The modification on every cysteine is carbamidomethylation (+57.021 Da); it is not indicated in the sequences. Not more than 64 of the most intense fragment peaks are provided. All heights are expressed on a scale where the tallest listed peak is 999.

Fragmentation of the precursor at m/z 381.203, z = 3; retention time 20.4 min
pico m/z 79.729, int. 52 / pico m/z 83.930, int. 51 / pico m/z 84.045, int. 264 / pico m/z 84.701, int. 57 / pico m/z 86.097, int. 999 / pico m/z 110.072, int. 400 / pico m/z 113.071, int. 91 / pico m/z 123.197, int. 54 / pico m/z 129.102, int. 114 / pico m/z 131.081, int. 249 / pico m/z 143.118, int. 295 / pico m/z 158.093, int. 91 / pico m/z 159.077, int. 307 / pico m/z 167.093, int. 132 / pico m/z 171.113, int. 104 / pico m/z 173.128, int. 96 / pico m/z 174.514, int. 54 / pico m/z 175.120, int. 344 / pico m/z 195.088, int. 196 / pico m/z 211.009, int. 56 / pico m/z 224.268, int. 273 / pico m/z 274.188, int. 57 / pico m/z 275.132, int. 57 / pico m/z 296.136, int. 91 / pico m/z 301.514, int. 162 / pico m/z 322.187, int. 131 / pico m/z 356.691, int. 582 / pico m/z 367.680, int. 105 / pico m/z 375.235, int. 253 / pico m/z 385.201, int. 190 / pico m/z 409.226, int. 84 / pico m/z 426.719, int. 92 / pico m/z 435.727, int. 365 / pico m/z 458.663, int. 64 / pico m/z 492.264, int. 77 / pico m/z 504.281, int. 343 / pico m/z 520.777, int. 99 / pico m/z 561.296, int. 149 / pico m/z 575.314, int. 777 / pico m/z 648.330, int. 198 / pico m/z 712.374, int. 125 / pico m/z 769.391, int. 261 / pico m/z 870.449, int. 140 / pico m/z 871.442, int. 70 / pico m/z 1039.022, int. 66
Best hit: TGLTGHAETVR
Match probability: 99%
PTMs: none
Elemental formula: C47H80N16O17
Share of listed intensity explained: 77%
Bonds covered: 10 of 10
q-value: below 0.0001
Protein match: Peptide methionine sulfoxide reductase MsrA (msrA, A0ABY6IAP7)
Position in protein: 92-102
Residues whose order the peaks leave open: none
Fragment ions:
m/z 175.120: y1
m/z 274.188: y2
m/z 375.235: y3
m/z 504.281: y4
m/z 575.314: y5
m/z 712.374: y6
m/z 356.691: y6^2+
m/z 769.391: y7
m/z 385.201: y7^2+
m/z 870.449: y8
m/z 435.727: y8^2+
m/z 492.264: y9^2+
m/z 520.777: y10^2+
m/z 159.077: b2
m/z 158.093: y1-NH3
m/z 426.719: y8-H2O^2+
m/z 131.081: a2
m/z 143.118: internal-GL-CO
m/z 167.093: internal-GH-CO
m/z 171.113: internal-GL
m/z 195.088: internal-GH
m/z 296.136: internal-TGH
m/z 84.045: imm(E-H2O)
m/z 86.097: imm(L/I)
m/z 110.072: imm(H)

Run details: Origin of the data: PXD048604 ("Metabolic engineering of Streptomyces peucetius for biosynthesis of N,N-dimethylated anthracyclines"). Sample origin: Streptomyces peucetius subsp. caesius. Proteolytic enzyme: trypsin. The mass spectrometer used was Q Exactive HF, with HCD as the fragmentation method.